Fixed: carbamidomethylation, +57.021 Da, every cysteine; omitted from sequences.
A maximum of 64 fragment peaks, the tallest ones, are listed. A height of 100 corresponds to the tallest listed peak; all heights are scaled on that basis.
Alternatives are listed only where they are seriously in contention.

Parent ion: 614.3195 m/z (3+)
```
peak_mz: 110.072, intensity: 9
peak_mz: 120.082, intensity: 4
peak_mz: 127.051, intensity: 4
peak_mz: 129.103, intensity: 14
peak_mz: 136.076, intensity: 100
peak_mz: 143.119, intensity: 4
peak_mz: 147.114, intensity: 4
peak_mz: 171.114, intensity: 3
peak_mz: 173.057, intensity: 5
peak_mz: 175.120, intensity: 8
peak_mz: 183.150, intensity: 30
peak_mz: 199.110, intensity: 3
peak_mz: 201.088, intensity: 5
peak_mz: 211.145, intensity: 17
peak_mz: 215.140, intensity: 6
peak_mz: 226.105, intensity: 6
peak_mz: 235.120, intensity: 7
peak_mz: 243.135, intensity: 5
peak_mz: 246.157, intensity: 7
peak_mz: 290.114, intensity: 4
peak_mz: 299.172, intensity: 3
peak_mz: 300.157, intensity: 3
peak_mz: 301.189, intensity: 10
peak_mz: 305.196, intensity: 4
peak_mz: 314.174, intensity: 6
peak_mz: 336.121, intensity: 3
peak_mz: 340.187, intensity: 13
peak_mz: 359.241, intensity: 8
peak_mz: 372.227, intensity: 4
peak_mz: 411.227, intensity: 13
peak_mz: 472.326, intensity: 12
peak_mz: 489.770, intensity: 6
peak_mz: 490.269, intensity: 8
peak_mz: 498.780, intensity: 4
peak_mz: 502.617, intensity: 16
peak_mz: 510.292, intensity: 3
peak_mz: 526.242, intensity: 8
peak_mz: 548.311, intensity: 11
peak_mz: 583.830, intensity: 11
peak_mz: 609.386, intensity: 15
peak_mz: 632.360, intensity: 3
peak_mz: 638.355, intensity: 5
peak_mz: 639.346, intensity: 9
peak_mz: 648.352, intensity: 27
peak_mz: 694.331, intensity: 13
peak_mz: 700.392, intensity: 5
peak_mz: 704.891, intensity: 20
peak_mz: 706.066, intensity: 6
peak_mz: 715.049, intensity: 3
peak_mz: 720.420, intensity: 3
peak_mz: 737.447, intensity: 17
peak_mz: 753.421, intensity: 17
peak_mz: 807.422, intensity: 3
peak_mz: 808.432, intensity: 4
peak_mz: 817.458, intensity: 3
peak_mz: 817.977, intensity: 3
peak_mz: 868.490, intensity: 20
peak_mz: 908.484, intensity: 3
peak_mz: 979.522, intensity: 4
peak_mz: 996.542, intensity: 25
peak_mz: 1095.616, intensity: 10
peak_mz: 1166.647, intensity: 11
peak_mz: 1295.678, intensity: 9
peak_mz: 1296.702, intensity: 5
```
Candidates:
#1 GDYPLEAVQMQHLIAR 99%
PTMs: none | Molecular formula: C81H129N23O24S | Calculated monoisotopic mass: 1839.9302 Da | Error: +3.5 ppm | Share of listed intensity explained: 79% | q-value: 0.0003 | Source protein: Pyruvate kinase (PKM, A0ABM5EXZ5) | Position in protein: 406-421 | Protein's organism: Pogona vitticeps | Observed mass: 1839.937 Da
Fragment ions: 175.120: y1; 246.157: y2; 359.241: y3; 472.326: y4; 609.386: y5; 305.196: y5^2+; 737.447: y6; 868.490: y7; 996.542: y8; 498.780: y8^2+; 1095.616: y9; 548.311: y9^2+; 1166.647: y10; 583.830: y10^2+; 648.352: y11^2+; 704.891: y12^2+; 753.421: y13^2+; 502.617: y13^3+; 173.057: b2; 336.121: b3; 720.420: y6-NH3; 979.522: y8-NH3; 490.269: y8-NH3^2+; 639.346: y11-H2O^2+; 143.119: AV-CO internal; 171.114: AV internal; 183.150: PL-CO internal; 201.088: EA internal; 211.145: PL internal; 215.140: LE-CO internal; 243.135: LE internal; 299.172: AVQ internal; 300.157: EAV internal; 314.174: LEA internal; 340.187: PLE internal; 411.227: PLEA internal; 510.292: PLEAV internal; 638.355: PLEAVQ internal; 110.072: immonium H; 136.076: immonium Y

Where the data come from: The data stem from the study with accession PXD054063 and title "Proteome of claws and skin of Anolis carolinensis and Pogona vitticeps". Species in the dataset: Anolis carolinensis and Pogona vitticeps. The study tests whether genes linked to claws (hair keratin homologs and epidermal differentiation complex genes EDYM1 and EDCCs) are expressed as proteins in lizard claws. Claws or claw-bearing toes and skin of the green anole and bearded dragon were compared by shotgun proteomics. Experimental condition: material: back skin. Protein digestion was performed with trypsin. These are HCD spectra acquired on Orbitrap Exploris 480.